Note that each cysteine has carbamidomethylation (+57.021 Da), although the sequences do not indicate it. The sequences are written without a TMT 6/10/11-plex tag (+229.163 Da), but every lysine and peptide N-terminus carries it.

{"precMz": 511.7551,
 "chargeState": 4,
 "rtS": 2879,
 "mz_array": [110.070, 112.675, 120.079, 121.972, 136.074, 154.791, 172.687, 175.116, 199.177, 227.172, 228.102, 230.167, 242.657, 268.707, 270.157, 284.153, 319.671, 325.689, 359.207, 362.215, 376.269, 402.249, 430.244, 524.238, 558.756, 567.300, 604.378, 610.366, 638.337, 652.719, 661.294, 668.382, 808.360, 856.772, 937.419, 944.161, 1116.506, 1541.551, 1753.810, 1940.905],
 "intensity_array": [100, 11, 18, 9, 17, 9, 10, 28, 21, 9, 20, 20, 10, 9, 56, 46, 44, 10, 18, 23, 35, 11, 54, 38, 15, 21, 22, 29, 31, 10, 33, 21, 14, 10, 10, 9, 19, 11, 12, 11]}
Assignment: EAHAILPM(ox)QFHSFDR (prob. 0.99)
Mods: oxidation on M8
Mass error: -14.0 ppm
Bond coverage: 8 of 14
Protein's organism: Mus musculus
Observed mass: 2042.991 Da
Residues the ladder does not order: I5-Q9, S12-D14
Interpreted peaks:
m/z 175.116: y1+ +R
m/z 524.238: y4+ +SFD
m/z 661.294: y5+ +H
m/z 808.360: y6+ +F
m/z 359.207: b1+ +E
m/z 430.244: b2+ +A
m/z 567.300: b3+ +H
m/z 284.153: b3++
m/z 638.337: b4+ +A
m/z 319.671: b4++
m/z 1116.506: y9-CH4SO+
m/z 402.249: a2+
m/z 199.177: internal IL-CO
m/z 227.172: internal IL
m/z 110.070: immonium H
m/z 120.079: immonium F
m/z 230.167: tag ion

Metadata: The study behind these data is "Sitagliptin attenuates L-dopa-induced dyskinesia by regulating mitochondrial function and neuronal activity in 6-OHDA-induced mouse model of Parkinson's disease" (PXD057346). Source organism: Mus musculus. Sample details: run type: fraction series; material: striatum; mixed conditions: vehicle + L-dopa and sitagliptin + L-dopa; fraction: fraction 05. Proteolysis: trypsin. Note that the data were acquired on Orbitrap Exploris 240 with HCD fragmentation.